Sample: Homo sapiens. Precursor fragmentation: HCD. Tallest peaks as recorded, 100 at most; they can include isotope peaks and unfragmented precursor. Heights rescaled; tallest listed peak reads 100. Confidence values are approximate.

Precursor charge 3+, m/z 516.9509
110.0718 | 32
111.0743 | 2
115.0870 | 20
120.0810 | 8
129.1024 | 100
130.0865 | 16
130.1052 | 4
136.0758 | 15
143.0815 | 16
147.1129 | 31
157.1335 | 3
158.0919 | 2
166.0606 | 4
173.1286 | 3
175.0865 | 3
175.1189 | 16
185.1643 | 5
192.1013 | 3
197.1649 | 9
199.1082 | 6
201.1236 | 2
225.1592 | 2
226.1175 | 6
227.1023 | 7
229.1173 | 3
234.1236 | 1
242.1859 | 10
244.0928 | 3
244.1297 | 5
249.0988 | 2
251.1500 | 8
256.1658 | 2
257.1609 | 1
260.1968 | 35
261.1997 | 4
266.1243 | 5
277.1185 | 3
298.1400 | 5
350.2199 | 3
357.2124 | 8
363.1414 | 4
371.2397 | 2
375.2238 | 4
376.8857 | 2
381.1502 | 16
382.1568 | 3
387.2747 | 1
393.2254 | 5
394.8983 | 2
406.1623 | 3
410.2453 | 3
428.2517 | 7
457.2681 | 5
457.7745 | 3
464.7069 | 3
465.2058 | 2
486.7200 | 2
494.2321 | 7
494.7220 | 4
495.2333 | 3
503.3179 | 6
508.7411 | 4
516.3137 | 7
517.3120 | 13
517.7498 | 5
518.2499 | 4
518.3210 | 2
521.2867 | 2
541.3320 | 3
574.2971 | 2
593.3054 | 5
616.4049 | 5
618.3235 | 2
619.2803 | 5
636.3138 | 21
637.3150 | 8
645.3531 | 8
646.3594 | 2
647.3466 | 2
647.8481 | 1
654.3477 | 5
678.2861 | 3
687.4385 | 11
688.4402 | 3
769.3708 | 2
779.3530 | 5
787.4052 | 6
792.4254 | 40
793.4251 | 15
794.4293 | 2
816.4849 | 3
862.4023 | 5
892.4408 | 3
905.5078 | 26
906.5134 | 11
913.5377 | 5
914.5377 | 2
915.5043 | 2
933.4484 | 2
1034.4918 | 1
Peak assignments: 129.10: y1-H2O, 260.20: y2, 110.07: immonium H, 147.11: y1, 636.31: b5, 115.09: a1, 381.15: HQD internal, 130.09: y1-NH3, 143.08: b1, 687.44: y6, 242.19: y2-H2O, 637.32: b5 iso1, 357.21: y3-H2O, 428.25: ALKD internal, 503.32: y4, 654.35: PEALKD internal, 457.27: y8 2+, 619.28: b5-NH3, 862.40: b7, 393.23: b3, 913.54: y8, 298.14: PEA internal, 616.40: y5, 130.11: y1-H2O iso1, 375.22: y3, 261.20: y2 iso1, 816.48: y7, 382.16: HQD internal iso1, 688.44: y6 iso1, 914.54: y8 iso1, 521.29: b4, 111.07: immonium H iso1, 647.35: y11 2+, 256.17: b2, 933.45: b8, 647.85: y11 2+ iso1
Proposed peptide: (carb)-VIHQDPEALKDIK
Match probability: 99%
Formula: C68H113N19O22; Theoretical neutral mass: 1547.8308 Da; Error: +0.1 ppm; Intensity explained: 55%; Protein's organism: Homo sapiens; Measured neutral mass: 1547.831 Da